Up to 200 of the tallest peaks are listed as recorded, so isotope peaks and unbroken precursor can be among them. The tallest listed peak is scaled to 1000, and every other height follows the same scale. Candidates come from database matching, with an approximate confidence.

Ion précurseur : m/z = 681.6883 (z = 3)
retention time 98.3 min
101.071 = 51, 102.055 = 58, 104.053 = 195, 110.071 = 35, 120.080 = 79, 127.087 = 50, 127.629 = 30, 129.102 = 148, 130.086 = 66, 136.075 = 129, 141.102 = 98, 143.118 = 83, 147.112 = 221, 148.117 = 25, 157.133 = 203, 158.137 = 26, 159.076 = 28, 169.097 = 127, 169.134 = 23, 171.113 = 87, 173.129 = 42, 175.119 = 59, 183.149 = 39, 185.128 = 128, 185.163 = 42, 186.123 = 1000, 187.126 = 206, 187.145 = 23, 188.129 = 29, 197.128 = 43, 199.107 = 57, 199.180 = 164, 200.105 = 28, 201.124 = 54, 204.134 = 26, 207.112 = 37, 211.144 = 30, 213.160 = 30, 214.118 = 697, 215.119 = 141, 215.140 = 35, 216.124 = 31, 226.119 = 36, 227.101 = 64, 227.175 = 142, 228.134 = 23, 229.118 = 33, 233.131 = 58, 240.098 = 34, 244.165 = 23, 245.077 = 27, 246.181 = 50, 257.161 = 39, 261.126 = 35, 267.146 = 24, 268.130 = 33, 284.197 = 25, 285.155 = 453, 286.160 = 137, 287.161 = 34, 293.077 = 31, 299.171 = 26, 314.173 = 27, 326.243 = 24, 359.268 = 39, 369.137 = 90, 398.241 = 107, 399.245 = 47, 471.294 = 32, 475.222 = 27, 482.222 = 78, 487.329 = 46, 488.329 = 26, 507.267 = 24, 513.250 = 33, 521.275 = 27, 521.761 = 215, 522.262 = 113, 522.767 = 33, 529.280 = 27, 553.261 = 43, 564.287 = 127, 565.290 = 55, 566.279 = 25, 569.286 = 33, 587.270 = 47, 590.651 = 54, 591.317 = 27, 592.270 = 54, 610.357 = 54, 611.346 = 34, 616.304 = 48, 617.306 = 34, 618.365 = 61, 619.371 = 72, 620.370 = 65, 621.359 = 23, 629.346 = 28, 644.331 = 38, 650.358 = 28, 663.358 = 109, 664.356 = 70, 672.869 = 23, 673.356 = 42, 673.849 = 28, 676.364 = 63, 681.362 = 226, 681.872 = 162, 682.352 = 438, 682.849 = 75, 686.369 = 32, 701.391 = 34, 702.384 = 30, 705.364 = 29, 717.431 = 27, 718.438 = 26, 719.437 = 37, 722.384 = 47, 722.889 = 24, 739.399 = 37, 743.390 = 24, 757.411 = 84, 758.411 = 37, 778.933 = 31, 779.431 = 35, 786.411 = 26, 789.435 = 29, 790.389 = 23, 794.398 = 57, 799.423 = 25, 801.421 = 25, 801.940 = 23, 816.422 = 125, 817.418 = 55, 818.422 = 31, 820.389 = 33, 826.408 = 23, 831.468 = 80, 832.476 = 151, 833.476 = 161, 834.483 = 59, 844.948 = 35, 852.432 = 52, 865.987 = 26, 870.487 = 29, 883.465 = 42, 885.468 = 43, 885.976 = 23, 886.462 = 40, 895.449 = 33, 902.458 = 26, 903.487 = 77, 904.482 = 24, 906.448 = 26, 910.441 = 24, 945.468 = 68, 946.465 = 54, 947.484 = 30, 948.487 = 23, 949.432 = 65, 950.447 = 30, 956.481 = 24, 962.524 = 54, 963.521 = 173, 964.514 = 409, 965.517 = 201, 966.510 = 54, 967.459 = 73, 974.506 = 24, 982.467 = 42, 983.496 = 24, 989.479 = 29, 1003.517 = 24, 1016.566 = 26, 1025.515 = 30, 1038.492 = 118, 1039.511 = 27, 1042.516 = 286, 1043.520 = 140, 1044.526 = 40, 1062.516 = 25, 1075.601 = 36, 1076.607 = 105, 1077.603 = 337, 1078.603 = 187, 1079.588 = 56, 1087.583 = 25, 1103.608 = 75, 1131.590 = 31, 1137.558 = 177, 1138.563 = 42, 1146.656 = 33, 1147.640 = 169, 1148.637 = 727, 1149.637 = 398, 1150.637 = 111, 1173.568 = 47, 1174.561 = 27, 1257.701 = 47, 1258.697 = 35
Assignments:
* 175.119 = y1 +R
* 701.391 = y6
* 816.422 = y7 +N(deam)
* 945.468 = y8 +E
* 1042.516 = y9 +P
* 521.761 = y9^2+
* 1173.568 = y10 +M
* 185.128 = b2 +AI
* 757.411 = b8
* 870.487 = b9 +I
* 513.250 = y9-17^2+
* 569.286 = b6-18
* 739.399 = b8-18
* 157.133 = a2
* 102.055 = imm. E
* 104.053 = imm. M
* 158.137 = a2 isotope
* 522.262 = y9^2+ isotope
* 522.767 = y9^2+ 2nd isotope
* 758.411 = b8 isotope
* 817.418 = y7 isotope
* 818.422 = y7 2nd isotope
* 946.465 = y8 isotope
* 1043.520 = y9 isotope
* 1044.526 = y9 2nd isotope
* 1174.561 = y10 isotope
Possible peptides: {"AIIDSSLGIMPEN(deam)NGEIIR": 0.55, "AIIDSSLGIMPENN(deam)GEIIR": 0.35}
Protein match: Ribosome-recycling factor (frr, A0A6N2VAX6)
Organism: Bacteroides intestinalis
Neutral mass: 2042.043 Da

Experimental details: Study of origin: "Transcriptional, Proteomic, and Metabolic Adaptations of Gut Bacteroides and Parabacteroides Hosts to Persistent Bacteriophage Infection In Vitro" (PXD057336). The peptides come from proteins digested with trypsin. Measured on Orbitrap Exploris 480 (HCD).